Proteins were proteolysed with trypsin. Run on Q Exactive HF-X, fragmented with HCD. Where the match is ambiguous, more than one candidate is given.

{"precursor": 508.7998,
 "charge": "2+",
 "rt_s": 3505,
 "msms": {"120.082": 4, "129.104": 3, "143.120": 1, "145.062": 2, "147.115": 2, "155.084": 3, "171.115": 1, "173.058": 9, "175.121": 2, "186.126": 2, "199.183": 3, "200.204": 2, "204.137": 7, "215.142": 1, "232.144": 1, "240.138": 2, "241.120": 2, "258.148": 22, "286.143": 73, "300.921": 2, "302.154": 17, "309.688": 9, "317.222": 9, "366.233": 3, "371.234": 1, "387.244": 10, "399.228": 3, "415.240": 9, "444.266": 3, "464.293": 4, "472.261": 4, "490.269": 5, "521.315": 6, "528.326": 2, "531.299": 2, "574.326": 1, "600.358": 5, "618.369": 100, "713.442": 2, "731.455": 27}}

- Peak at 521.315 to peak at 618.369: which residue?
  Delta = 97.054; match: proline (P) (residue mass 97.053).

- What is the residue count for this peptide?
  The peptide is 10 residues long.

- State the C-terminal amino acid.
  Lysine [K].

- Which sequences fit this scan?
    DGLLPGFLGK - 99%

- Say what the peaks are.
  - 120.082: Imm-F
- 129.104: y1-H2O
- 143.120: int(GL-CO)
- 145.062: a2
- 147.115: y1
- 155.084: int(PG)
- 171.115: int(GL)
- 173.058: b2
- 186.126: y2-H2O
- 204.137: y2
- 258.148: a3
- 286.143: b3
- 302.154: int(PGF)
- 309.688: y6²⁺
- 317.222: y3
- 366.233: y7²⁺
- 371.234: a4
- 399.228: b4
- 415.240: int(LPGF)
- 464.293: y4
- 472.261: int(PGFLG)
- 521.315: y5
- 618.369: y6
- 731.455: y7

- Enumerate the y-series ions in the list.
  y1, y2, y3, y4, y5, y6 and y7.

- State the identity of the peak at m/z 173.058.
  m/z 173.058 is labelled b2, which refers to the first 2 residues (DG), charge 1+.

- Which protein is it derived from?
  Amino acid transporter (C122C_1961, A0ABM9V0P4, Leuconostoc gasicomitatum), residues 347 to 356; the same sequence is also encoded elsewhere (other genes: 1).

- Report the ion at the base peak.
  That's y6 at m/z 618.369, in other words the last 6 residues (PGFLGK), charge 1+.